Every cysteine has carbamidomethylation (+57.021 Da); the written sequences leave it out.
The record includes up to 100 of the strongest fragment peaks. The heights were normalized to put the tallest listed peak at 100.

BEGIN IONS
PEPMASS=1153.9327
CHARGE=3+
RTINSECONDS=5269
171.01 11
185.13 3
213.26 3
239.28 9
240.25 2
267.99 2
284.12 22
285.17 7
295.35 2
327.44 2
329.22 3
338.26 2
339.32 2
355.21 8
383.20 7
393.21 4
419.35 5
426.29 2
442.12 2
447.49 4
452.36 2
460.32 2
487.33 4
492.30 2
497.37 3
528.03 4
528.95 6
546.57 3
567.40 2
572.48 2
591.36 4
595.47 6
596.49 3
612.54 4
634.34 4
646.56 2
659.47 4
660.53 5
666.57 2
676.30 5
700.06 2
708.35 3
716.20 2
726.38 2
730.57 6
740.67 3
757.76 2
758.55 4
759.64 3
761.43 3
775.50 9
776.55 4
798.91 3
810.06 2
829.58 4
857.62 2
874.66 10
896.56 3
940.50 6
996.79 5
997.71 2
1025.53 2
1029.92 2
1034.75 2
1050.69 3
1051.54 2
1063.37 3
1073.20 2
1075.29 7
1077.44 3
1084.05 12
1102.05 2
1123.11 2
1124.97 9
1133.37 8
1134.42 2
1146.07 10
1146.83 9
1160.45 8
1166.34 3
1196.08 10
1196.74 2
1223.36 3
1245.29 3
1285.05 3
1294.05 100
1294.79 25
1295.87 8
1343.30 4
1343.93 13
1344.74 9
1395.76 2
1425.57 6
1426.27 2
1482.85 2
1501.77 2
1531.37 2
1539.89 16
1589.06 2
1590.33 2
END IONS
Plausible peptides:
1) VALVNDYVPVAAGAAGIAPDDLTPIGPSRGDASGPR (0.99)
Chemical formula: C151H243N43O50 | Precursor error: -0.9 ppm | Share of listed intensity explained: 39% | Bonds covered: 12 of 35 | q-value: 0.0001 | Order not fixed by the main ion series: V1-A2, D6-Y7, G13-P24, I25-D31, A32-S33, G34-R36
Peak assignments: y28(2+) = 1294.05; b3 = 284.12; b2 = 171.01; y26(2+) = 1196.08; b24(2+) = 1146.07; b8 = 874.66; y24(2+) = 1124.97; b7 = 775.50; a4 = 355.21; b4 = 383.20; y5 = 487.33; b7+i = 776.55; y29(2+) = 1343.30; b5 = 497.37; y27(2+) = 1245.29; y3 = 329.22

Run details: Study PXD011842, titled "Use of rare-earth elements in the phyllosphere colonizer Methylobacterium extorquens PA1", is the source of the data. Origin (species): Methylorubrum extorquens PA1. Experimental condition: strain: PA1; material: bacterial cells. Proteins were digested with trypsin. Instrument: Orbitrap Fusion; fragmentation: HCD. The fragment scans are low resolution (about ±0.5 m/z).